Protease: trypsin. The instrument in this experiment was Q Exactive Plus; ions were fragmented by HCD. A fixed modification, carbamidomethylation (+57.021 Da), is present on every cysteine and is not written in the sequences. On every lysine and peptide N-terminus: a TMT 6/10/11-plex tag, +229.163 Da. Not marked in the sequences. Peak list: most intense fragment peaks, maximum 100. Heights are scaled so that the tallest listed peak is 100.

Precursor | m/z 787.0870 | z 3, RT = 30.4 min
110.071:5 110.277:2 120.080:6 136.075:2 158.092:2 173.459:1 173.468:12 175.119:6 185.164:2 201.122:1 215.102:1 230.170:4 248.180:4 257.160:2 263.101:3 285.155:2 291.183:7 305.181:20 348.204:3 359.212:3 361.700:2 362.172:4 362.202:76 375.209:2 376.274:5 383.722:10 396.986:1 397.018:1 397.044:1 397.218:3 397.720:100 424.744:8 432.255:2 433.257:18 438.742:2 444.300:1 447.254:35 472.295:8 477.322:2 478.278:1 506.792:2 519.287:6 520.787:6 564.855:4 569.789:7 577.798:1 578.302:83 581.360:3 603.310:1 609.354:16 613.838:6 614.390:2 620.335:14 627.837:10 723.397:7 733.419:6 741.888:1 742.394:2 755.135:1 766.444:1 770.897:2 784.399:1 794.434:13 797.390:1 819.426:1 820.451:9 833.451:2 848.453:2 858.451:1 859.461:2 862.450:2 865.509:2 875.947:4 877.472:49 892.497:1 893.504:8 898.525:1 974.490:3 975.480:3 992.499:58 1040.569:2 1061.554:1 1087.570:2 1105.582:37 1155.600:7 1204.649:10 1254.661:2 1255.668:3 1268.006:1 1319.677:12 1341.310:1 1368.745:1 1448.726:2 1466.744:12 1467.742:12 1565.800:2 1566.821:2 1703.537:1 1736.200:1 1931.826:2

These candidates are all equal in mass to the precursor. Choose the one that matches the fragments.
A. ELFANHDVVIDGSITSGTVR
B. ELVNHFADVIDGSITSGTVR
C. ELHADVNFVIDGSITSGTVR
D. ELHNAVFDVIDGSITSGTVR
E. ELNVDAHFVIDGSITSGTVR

ELHNAVFDVIDGSITSGTVR, candidate D.

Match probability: 99%
Matched peaks: 397.720 = b5++ | 578.302 = b8++ | 362.202 = b4++ | 992.499 = y10+ | 877.472 = y9+ | 1105.582 = y11+ | 447.254 = b6++ | 305.181 = b3++ | 609.354 = b3+ | 620.335 = y6+ | 794.434 = b5+ | 1467.742 = y14+ 13C | 1466.744 = y14+ | 1319.677 = y13+ | 1204.649 = y12+ | 627.837 = b9++ | 820.451 = y8+ | 893.504 = b6+ | 472.295 = b2+ | 569.789 = b8-NH3++ | 1155.600 = b8+ | 723.397 = b4+ | 519.287 = y5+ | 520.787 = b7++ | 733.419 = y7+ | 120.080 = Imm-F | 175.119 = y1+ | 110.071 = Imm-H | 230.170 = intact tag | 875.947 = y17++ | 362.172 = int(VFD) | 263.101 = int(FD) | 359.212 = b1+ | 581.360 = a3+ | 1255.668 = b9+ 13C | 975.480 = y10-NH3+ | 974.490 = y10-H2O+ | 865.509 = a6+ | 859.461 = y9-H2O+ | 285.155 = int(NAV) | 1254.661 = b9+ | 1087.570 = y11-H2O+ | 1565.800 = y15+ | 1040.569 = b7+ | 1448.726 = y14-H2O+ | 257.160 = y2-NH3+ | 432.255 = y4+ | 158.092 = y1-NH3+ | 438.742 = b6-NH3++ | 215.102 = int(DV) | 603.310 = y6-NH3+ | 201.122 = int(SI) | 766.444 = a5+ | 741.888 = b11++ | 444.300 = a2+